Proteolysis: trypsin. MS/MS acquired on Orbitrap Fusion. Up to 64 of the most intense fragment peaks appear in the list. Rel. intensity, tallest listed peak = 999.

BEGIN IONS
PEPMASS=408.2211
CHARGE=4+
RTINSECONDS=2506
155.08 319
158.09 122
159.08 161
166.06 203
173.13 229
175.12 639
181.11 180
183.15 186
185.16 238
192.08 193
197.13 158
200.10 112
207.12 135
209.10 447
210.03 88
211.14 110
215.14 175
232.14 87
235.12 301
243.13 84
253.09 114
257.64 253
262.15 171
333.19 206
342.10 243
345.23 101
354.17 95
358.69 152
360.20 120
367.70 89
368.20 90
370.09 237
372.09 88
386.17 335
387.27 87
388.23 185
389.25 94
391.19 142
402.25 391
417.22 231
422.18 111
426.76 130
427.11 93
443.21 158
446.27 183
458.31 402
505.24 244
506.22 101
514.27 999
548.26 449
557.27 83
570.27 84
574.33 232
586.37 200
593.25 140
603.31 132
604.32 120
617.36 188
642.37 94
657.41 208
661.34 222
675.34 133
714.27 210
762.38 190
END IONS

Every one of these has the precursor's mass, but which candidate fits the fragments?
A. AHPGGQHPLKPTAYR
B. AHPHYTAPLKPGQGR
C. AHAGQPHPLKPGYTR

B

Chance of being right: 99%
Marked peaks:
175.12  y1
232.14  y2
360.20  y3
417.22  y4
514.27  y5
257.64  y5^2
642.37  y6
426.76  y8^2
209.10  b2
443.21  b4
354.17  b6^2
158.09  y1-NH3
181.11  a2
570.27  PHYTA internal